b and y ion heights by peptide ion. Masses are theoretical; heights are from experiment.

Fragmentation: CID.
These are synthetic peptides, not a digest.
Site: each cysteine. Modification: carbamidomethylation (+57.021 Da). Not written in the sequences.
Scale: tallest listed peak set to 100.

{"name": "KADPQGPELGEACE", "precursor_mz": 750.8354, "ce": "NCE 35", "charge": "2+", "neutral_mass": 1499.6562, "data": [[308.091, 20, "y2"], [315.166, 13, "b3"], [379.128, 11, "y3"], [412.219, 1, "b4"], [508.171, 2, "y4"], [540.278, 28, "b5"], [561.775, 4, "b11++"], [565.192, 22, "y5"], [597.299, 26, "b6"], [677.309, 100, "b13++"], [678.276, 16, "y6"], [694.352, 1, "b7"], [823.394, 16, "b8"], [904.372, 21, "y8"], [936.479, 52, "b9"], [961.393, 41, "y9"], [993.500, 8, "b10"], [1089.452, 1, "y10"], [1122.543, 33, "b11"], [1186.505, 29, "y11"], [1193.580, 43, "b12"], [1301.531, 4, "y12"], [1353.610, 2, "b13"]]}

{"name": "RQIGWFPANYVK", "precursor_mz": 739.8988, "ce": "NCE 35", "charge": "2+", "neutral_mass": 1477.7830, "data": [[246.181, 7, "y2"], [285.167, 1, "b2"], [398.251, 3, "b3"], [409.245, 11, "y3"], [419.727, 2, "y7++"], [443.240, 1, "b7++"], [455.272, 3, "b4"], [478.759, 3, "b8++"], [523.287, 14, "y4"], [535.780, 10, "b9++"], [541.277, 8, "y9++"], [594.325, 9, "y5"], [617.312, 65, "b10++"], [641.352, 35, "b5"], [661.848, 8, "y11++"], [666.846, 5, "b11++"], [691.377, 56, "y6"], [788.420, 100, "b6"], [838.446, 19, "y7"], [885.473, 6, "b7"], [956.510, 20, "b8"], [1024.525, 3, "y8"], [1070.553, 44, "b9"], [1081.547, 4, "y9"], [1194.631, 4, "y10"], [1233.616, 49, "b10"], [1322.689, 7, "y11"], [1332.685, 55, "b11"]]}

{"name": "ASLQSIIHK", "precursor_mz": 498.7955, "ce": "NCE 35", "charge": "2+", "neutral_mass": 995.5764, "data": [[147.113, 12, "y1"], [159.076, 3, "b2"], [272.160, 12, "b3"], [284.172, 22, "y2"], [299.190, 2, "y5++"], [363.219, 11, "y6++"], [397.256, 30, "y3"], [400.219, 15, "b4"], [419.761, 100, "y7++"], [425.743, 7, "b8++"], [463.277, 55, "y8++"], [487.251, 10, "b5"], [510.340, 16, "y4"], [597.372, 93, "y5"], [600.335, 11, "b6"], [713.419, 9, "b7"], [725.430, 79, "y6"], [838.515, 15, "y7"], [850.478, 49, "b8"], [925.547, 2, "y8"]]}

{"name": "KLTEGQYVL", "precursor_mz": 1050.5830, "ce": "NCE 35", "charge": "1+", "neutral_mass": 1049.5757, "data": [[472.277, 7, "b4"], [529.298, 4, "b5"], [579.314, 5, "y5"], [657.357, 14, "b6"], [708.356, 1, "y6"], [809.404, 3, "y7"], [820.420, 33, "b7"], [919.488, 100, "b8"], [922.488, 2, "y8"]]}

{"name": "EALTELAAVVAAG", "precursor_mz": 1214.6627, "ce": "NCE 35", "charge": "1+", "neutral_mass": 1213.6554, "data": [[799.420, 5, "b8"], [898.488, 20, "b9"], [997.556, 29, "b10"], [1068.594, 42, "b11"], [1139.631, 100, "b12"]]}

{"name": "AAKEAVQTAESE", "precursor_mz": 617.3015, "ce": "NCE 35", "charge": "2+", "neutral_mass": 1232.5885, "data": [[235.092, 30, "y2"], [271.176, 2, "b3"], [364.135, 10, "y3"], [400.219, 6, "b4"], [435.172, 16, "y4"], [471.256, 26, "b5"], [500.259, 7, "b10++"], [536.220, 45, "y5"], [543.775, 25, "b11++"], [546.264, 14, "y10++"], [570.325, 100, "b6"], [581.783, 6, "y11++"], [664.278, 64, "y6"], [698.383, 48, "b7"], [763.347, 23, "y7"], [799.431, 27, "b8"], [834.384, 5, "y8"], [870.468, 25, "b9"], [963.427, 11, "y9"], [999.511, 61, "b10"], [1086.543, 16, "b11"], [1091.521, 4, "y10"]]}

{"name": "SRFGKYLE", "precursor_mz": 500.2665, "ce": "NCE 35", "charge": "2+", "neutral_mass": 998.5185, "data": [[148.060, 4, "y1"], [244.140, 6, "b2"], [261.145, 24, "y2"], [276.655, 20, "y4++"], [370.198, 20, "b6++"], [391.209, 4, "b3"], [424.208, 8, "y3"], [426.740, 100, "b7++"], [448.230, 6, "b4"], [456.751, 6, "y7++"], [576.325, 54, "b5"], [609.324, 8, "y5"], [739.389, 32, "b6"], [756.393, 6, "y6"], [852.473, 12, "b7"]]}